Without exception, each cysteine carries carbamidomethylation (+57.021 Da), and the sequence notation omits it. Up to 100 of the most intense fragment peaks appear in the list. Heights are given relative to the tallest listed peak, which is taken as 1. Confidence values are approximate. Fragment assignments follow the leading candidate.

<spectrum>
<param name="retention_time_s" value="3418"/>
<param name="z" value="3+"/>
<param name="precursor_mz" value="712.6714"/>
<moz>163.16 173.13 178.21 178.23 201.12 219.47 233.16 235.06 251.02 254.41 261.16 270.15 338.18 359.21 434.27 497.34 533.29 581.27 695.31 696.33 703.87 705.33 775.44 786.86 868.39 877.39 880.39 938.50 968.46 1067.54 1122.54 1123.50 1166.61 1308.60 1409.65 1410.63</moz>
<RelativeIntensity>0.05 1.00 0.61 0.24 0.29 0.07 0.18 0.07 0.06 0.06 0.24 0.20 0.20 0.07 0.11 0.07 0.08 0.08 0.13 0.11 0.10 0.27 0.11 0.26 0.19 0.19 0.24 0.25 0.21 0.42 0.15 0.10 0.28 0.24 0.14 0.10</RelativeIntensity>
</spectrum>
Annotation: y2+ +YR 338.18, y4+ +QD 581.27, y5+ +N 695.31, y7+ +GQ 880.39, y8+ +K[+114.0429] 1122.54, y10+ +GE 1308.60, y11+ +T 1409.65, y11++ 705.33, y12++ +Y 786.86, y13++ +Y 868.39, y15++ +SL 968.46, b2+ +SI 201.12, y11-H2O++ 696.33, b3-H2O+ 270.15, a2+ 173.13
Top candidate: SISLYYTGEK[+114.0429]GQNQDYR - very strong, 99%
Mods: a diglycine remnant of ubiquitin on K10; Matched intensity: 52%; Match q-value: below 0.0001; Source protein: Nucleolin (NCL, P19338); Protein positions: 458-474; Protein's organism: Homo sapiens; Precursor neutral mass: 2134.992 Da; Order not fixed by the main ion series: S1-I2, S3-L4, G8-E9, G11-Q12, Q14-D15, Y16-R17

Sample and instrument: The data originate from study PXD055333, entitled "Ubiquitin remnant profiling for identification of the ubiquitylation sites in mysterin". Sample source (organism): Homo sapiens. Experimental condition: strain: HEK293T; material: cells; extract: K-ε-GG ubiquitin remnant peptide enrichment. The proteins had been digested by trypsin. Fragmentation by HCD; spectra measured on Orbitrap Fusion Lumos.